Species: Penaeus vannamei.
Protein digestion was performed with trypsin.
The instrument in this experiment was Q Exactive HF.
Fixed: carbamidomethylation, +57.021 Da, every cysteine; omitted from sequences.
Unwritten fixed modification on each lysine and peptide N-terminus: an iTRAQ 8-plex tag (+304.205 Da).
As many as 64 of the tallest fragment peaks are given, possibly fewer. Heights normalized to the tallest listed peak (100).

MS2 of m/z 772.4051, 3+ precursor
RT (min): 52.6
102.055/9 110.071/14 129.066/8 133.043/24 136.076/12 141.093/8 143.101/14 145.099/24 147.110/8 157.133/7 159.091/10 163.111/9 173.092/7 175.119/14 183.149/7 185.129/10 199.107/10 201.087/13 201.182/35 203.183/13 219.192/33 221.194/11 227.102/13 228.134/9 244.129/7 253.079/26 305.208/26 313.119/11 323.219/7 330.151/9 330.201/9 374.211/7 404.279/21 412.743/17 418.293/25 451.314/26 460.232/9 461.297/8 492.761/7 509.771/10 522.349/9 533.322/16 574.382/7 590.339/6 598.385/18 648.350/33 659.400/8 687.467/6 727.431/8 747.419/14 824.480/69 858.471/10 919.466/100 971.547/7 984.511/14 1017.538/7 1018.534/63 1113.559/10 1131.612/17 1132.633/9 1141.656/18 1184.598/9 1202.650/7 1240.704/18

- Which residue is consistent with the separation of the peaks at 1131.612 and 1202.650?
  Peak-to-peak difference 71.038; matches alanine (A), residue mass 71.037.

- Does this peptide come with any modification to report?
  Nope.

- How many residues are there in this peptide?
  15 amino acid residues.

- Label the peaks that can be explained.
  Imm-E 102.055
Imm-C(cam) 133.043
LA-CO internal 157.133
AE-CO internal 173.092
LA internal 185.129
PE-CO internal 199.107
AE internal 201.087
PE internal 227.102
y4^2 412.743
b1 418.293
y5^2 492.761
b2 533.322
y2 598.385
b3 648.350
PEK internal 659.400
y3 727.431
b4 747.419
y4 824.480
b6 919.466
y5 984.511
b7 1018.534
y6 1113.559
b8 1131.612
y7 1184.598
b9 1202.650

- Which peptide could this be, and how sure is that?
  IDDVGDVLAECPEKF
Confidence: almost certain

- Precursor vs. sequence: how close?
  We calculate m/z 772.4065, so the error is -1.8 ppm.

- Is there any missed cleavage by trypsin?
  1: after K14.

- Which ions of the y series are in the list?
  y2, y3, y4, y5, y6 and y7.

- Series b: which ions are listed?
  b1, b2, b3, b4, b6, b7, b8 and b9.